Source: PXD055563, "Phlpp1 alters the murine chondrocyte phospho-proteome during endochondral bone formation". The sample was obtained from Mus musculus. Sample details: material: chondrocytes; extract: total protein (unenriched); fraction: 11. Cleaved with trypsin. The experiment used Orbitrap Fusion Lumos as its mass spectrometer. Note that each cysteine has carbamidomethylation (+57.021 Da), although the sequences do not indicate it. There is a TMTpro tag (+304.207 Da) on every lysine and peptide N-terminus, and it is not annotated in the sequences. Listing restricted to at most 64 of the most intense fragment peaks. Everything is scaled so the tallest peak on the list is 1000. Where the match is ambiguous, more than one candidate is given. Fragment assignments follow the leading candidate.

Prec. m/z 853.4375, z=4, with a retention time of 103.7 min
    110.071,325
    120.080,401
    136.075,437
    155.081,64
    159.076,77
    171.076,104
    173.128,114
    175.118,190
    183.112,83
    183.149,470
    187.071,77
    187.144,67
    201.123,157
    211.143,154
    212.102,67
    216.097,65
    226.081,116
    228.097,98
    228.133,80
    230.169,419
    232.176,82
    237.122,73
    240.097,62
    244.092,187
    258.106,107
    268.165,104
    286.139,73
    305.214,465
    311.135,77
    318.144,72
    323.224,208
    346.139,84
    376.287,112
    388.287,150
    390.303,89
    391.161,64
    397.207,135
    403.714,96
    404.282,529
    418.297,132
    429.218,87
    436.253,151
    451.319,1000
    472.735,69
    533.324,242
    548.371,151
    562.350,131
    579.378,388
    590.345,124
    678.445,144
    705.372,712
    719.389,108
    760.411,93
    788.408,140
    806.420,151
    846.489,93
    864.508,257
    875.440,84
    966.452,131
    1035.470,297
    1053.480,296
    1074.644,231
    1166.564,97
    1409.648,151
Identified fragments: y1 +K 451.319; y2 +Q 579.378; y3 +V 678.445; y5 +GE 864.508; y7 +PI 1074.644; b1 +V 404.282; b2 +E 533.324; b3 +G 590.345; b4 +D 705.372; b5 +T 806.420; b6 +C 966.452; b7 +S 1053.480; b8 +L 1166.564; b10 +NE 1409.648; b5-H2O 788.408; b7-H2O 1035.470; a1 376.287; a3 562.350; int(TG) 159.076; int(SL-CO) 173.128; int(SL-H2O) 183.112; int(PI-CO) 183.149; int(EG) 187.071; int(SL) 201.123; int(PI) 211.143; int(NE-CO) 216.097; int(NE-H2O) 226.081; int(LN) 228.133; int(NE) 244.092; int(PIG) 268.165; int(GEV) 286.139; int(NEF) 391.161; int(PIGE) 397.207; Imm-F 120.080; Imm-Y 136.075; cleaved tag 305.214
Ranking:
  VEGDTCSLNEFSITGSTYAPIGEVQK - 99%
Formula: C136[13C]14H238N32[15N]4O51S | Share of listed intensity explained: 71% | Organism: Mus musculus | Observed mass: 3409.721 Da | Order not shown by the fragments: N9-E10, F11-A19, P20-I21, G22-E23